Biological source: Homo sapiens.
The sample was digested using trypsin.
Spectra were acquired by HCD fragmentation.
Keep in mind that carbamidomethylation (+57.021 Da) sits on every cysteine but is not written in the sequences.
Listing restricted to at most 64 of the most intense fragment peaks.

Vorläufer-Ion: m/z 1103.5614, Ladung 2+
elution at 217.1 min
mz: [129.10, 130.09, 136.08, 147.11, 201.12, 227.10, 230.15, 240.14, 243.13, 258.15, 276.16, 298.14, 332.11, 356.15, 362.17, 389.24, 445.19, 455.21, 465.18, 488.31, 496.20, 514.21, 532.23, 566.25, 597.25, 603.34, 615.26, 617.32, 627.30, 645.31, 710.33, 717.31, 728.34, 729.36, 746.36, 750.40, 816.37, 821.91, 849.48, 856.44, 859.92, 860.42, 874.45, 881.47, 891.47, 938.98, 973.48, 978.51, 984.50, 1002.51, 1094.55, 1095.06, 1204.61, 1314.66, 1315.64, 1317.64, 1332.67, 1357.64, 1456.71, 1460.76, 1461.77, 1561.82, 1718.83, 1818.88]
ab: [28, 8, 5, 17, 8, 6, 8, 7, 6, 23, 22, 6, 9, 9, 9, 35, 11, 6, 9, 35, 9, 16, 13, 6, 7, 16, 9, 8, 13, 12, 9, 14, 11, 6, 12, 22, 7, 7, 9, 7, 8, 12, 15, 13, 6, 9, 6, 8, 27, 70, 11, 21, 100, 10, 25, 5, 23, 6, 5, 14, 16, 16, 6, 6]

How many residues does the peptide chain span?
Length: 19 residues.

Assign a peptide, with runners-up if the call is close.
#1 LSEDSLTKQPEEVFDVLEK	99%

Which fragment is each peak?
147.11 y(1)
276.16 y(2)
389.24 y(3)
488.31 y(4)
603.34 y(5)
750.40 y(6)
849.48 y(7)
978.51 y(8)
1204.61 y(10)
1332.67 y(11)
1460.76 y(12)
1561.82 y(13)
881.47 y(15)^2+
938.98 y(16)^2+
201.12 b(2)
445.19 b(4)
532.23 b(5)
645.31 b(6)
746.36 b(7)
874.45 b(8)
1002.51 b(9)
1357.64 b(12)
1456.71 b(13)
1718.83 b(15)
859.92 b(15)^2+
129.10 y(1)-H2O
130.09 y(1)-NH3
258.15 y(2)-H2O
1314.66 y(11)-H2O
1315.64 y(11)-NH3
514.21 b(5)-H2O
627.30 b(6)-H2O
728.34 b(7)-H2O
856.44 b(8)-H2O
984.50 b(9)-H2O
617.32 a(6)
1094.55 precursor-H2O^2+
227.10 int. PE
230.15 int. TK
243.13 int. LE
332.11 int. SED
356.15 int. PEE
362.17 int. VFD
455.21 int. PEEV
717.31 int. PEEVFD
860.42 b(15)^2+ 13C
1461.77 y(12) 13C

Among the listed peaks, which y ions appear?
y1, y2, y3, y4, y5, y6, y7, y8, y10, y11, y12, y13, y15 and y16.

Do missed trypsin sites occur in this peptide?
No cut occurred after K8, so the count is 1.

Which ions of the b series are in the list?
b2, b4, b5, b6, b7, b8, b9, b12, b13 and b15.